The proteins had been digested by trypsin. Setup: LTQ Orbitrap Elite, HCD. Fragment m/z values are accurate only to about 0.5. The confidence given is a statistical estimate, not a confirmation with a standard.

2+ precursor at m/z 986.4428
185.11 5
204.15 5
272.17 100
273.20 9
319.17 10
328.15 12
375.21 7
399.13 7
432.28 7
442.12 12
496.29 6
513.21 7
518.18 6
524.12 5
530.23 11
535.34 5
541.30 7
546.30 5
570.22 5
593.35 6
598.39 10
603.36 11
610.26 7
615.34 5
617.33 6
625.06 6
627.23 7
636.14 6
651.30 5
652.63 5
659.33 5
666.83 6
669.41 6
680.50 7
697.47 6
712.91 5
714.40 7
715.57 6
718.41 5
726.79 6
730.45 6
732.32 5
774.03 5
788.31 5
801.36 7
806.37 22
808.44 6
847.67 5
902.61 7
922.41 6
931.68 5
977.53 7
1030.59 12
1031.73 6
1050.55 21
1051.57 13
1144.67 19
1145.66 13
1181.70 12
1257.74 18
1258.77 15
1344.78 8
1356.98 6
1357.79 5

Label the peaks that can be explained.
ion	m/z
y2+ +GK	204.15
y3+ +D	319.17
y4+ +I	432.28
y5+ +N	546.30
y7+ +PY	806.37
y9+ +PF	1050.55
y10+ +M	1181.70
y11+ +Y	1344.78
b4+	442.12
b5+ +V	541.30
b8+ +SYM	922.41
y7-H2O+	788.31
b5-NH3+	524.12
b6-H2O+	610.26
a5+	513.21
precursor-H2O++	977.53
y9+ M+1	1051.57

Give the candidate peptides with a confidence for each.
1. NPDDVSYMPFPYNIDGK [99%]

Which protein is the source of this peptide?
Extracellular solute-binding protein family 1 (Ccel_2997, B8I8V9, Ruminiclostridium cellulolyticum), residues 305 to 321.

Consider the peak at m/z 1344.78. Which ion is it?
At m/z 1344.78: y11+, corresponding to the last 11 residues (YMPFPYNIDGK), charge 1+.

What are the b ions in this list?
b4, b5 and b8.